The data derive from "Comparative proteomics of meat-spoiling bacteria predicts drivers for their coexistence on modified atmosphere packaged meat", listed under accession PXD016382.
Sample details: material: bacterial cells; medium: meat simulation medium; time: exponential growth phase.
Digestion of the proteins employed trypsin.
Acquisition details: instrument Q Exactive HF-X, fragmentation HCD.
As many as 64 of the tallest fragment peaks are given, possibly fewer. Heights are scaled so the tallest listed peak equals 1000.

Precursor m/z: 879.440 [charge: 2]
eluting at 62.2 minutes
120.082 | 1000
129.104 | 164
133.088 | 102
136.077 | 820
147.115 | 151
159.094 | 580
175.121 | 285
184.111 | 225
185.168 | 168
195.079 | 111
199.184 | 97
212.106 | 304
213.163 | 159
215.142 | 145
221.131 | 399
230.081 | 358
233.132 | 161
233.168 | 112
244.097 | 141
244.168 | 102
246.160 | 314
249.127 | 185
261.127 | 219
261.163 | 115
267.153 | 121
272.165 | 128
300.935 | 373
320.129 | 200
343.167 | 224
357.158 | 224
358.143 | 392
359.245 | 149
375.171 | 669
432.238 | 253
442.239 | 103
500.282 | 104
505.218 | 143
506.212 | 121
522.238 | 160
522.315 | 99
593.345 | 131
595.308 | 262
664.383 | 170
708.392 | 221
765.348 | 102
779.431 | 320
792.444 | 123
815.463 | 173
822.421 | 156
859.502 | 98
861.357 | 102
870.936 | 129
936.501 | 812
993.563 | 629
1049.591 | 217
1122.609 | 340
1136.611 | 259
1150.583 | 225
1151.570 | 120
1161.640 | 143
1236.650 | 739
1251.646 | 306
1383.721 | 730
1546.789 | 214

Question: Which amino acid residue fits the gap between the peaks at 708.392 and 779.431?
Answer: The distance between the peaks is 71.039, which fits the residue mass of alanine (A), 71.037.

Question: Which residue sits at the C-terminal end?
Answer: Arginine (R).

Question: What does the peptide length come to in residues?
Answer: Length: 14 residues.

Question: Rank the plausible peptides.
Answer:
1. NPYFNELTALYWAR: strong

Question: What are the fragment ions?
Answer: immonium F (120.08), immonium Y (136.08), immonium W (159.09), y1+ (175.12), a2+ (184.11), b2-NH3+ (195.08), b2+ (212.11), internal LT (215.14), internal PY-CO (233.13), internal NE (244.10), y2+ (246.16), internal PY (261.13), b3-H2O+ (357.16), b3-NH3+ (358.14), b3+ (375.17), y3+ (432.24), b4-NH3+ (505.22), b4+ (522.24), y4+ (595.31), y5+ (708.39), y6+ (779.43), y13++ (822.42), parent-NH3++ (870.94), y8+ (993.56), y9+ (1122.61), y10+ (1236.65), y11+ (1383.72), y12+ (1546.79)
Likely also present: DGFWDSLGSQAAYIAR (2+), giving b3+ (320.13), y3+ (359.25), b4+ (506.21), y5+ (593.35), y6+ (664.38), y7+ (792.44), y9+ (936.50), y10+ (1049.59), y12+ (1251.65)